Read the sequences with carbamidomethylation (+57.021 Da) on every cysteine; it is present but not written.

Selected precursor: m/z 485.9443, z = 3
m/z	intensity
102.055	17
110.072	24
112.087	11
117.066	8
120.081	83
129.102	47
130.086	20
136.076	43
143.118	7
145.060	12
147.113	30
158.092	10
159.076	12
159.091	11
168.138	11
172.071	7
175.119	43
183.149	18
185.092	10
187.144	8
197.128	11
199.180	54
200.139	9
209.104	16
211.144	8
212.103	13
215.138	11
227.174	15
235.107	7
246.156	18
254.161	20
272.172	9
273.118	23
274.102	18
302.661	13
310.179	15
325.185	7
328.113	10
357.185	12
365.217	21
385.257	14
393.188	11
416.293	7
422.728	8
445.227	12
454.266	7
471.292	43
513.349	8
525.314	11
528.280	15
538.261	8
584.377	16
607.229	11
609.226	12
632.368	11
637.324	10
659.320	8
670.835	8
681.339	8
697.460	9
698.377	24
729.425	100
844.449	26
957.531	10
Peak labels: 175.119 (y1 +R) | 416.293 (y3 +LK) | 632.368 (y5 +SE) | 729.425 (y6 +P) | 365.217 (y6++) | 844.449 (y7 +D) | 422.728 (y7++) | 957.531 (y8 +L) | 227.174 (b2 +LL) | 158.092 (y1-NH3) | 200.139 (y3-NH3++) | 199.180 (a2) | 273.118 (int. TGN) | 102.055 (imm. E) | 112.087 (imm. R-NH3)
Rank 1: LLTGNLDPSELKR
Assignment confidence: confident
PTMs: none
Formula: C63H110N18O21
Calculated monoisotopic mass: 1454.8093 Da
Explained intensity: 32%
Cleavages seen: 7 of 12
Protein match: Valine--tRNA ligase, mitochondrial (EmuJ_000527000, A0A068Y0I6)
Protein positions: 673-685
Organism: Echinococcus multilocularis
Residues whose order the peaks leave open: T3-N5, S9-E10, L11-K12

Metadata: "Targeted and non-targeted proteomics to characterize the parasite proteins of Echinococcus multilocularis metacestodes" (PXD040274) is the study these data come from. This one is from Echinococcus multilocularis. Recorded for this sample: material: metacestode vesicle tissue; method: nanoLC C18, Q Exactive, data-dependent label-free. The digestion used trypsin. The technique used to fragment the peptides was HCD.